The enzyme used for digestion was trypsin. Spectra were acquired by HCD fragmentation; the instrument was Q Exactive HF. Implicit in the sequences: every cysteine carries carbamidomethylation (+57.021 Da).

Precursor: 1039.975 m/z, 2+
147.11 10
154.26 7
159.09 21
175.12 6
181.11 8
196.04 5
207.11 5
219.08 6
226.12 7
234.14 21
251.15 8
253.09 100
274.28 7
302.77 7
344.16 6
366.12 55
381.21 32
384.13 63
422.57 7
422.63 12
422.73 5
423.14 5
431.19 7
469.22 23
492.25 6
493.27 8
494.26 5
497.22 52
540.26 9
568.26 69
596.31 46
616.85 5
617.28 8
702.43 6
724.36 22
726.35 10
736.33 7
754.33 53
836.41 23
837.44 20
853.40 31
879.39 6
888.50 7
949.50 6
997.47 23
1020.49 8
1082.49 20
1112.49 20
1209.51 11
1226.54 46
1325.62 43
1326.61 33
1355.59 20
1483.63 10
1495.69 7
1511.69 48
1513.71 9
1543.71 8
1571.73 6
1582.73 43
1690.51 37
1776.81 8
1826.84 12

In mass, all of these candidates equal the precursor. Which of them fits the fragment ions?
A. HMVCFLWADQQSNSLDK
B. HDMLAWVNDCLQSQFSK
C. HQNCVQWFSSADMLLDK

B: HDMLAWVNDCLQSQFSK. b and y ions matched in the spectrum: 1 for A, 22 for B and 1 for C.

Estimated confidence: 0.99
Ions assigned: b(2) at 253.09 | b(5) at 568.26 | b(3) at 384.13 | b(3)-H2O at 366.12 | b(6) at 754.33 | b(4) at 497.22 | y(12) at 1511.69 | y(10) at 1226.54 | y(5) at 596.31 | y(13) at 1582.73 | y(11) at 1325.62 | y(3) at 381.21 | b(7) at 853.40 | y(8) at 997.47 | a(4) at 469.22 | y(6) at 724.36 | y(2) at 234.14 | imm. W at 159.09 | y(7) at 837.44 | y(9) at 1112.49 | b(9) at 1082.49 | b(11) at 1355.59 | y(15) at 1826.84 | y(10)-NH3 at 1209.51 | b(12) at 1483.63 | y(1) at 147.11 | a(5) at 540.26 | internal-DMLA at 431.19 | b(6)-H2O at 736.33 | internal-QSQ at 344.16 | y(4)-NH3 at 492.25